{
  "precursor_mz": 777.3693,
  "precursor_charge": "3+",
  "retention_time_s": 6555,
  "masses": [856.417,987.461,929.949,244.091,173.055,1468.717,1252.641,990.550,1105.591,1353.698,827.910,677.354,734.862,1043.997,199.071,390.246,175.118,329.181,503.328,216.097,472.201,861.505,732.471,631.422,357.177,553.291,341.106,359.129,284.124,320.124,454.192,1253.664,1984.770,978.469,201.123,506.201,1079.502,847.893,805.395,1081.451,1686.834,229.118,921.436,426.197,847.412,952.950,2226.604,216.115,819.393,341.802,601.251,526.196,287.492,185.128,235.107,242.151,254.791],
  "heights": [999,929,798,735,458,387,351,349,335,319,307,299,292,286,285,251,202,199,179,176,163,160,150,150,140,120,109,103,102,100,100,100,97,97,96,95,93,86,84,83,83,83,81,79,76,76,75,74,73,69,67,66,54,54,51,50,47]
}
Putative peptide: N[Deamidated]GALDFGWDTFDEETKLSKR (confident, 98%)
Modifications: deamidation on N1 | Molecular formula: C103H152N26O36 | Monoisotopic mass: 2329.0863 Da | Precursor mass error: -0.1 ppm | Share of listed intensity explained: 85%
Peaks accounted for: [(173.055, "b2"), (175.118, "y1"), (185.128, "int(AL)"), (201.123, "int(LS)"), (216.097, "a3"), (229.118, "int(LD)"), (242.151, "int(GAL)"), (244.091, "b3"), (320.124, "int(DFG)"), (329.181, "a4"), (357.177, "b4"), (390.246, "y3"), (454.192, "b5-H2O"), (472.201, "b5"), (503.328, "y4"), (506.201, "int(DFGW)"), (553.291, "y9 2+"), (601.251, "b6-H2O"), (631.422, "y5"), (677.354, "y11 2+"), (732.471, "y6"), (734.862, "y12 2+"), (819.393, "y13-NH3 2+"), (827.910, "y13 2+"), (847.412, "y14-H2O 2+"), (847.893, "y14-NH3 2+"), (856.417, "y14 2+"), (861.505, "y7"), (921.436, "y15-NH3 2+"), (929.949, "y15 2+"), (978.469, "y16-H2O 2+"), (987.461, "y16 2+"), (990.550, "y8"), (1043.997, "y17 2+"), (1105.591, "y9"), (1252.641, "y10"), (1353.698, "y11"), (1468.717, "y12")]

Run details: Metaproteomics of free-living bacterioplankton (0.2–3 µm) during a North Sea spring phytoplankton bloom, sampled at 7 am and 9 pm on three consecutive days to resolve semi-diurnal changes, plus single morning samples six days before and four days after to capture longer-term changes. Each filter was analysed in replicate by gel fractionation LC-MS/MS. Recorded for this sample: organism: bacterioplankton community (unclassified bacteria); material: seawater, 0.2-3 µm filter fraction (free-living bacteria); setting: coastal North Sea, 1 m depth, spring phytoplankton bloom; time: sampling day 7; time of day: 9 pm (late); fraction: gel slice 19. Protein digestion was performed with trypsin. MS2 spectra: HCD, acquired on Q Exactive.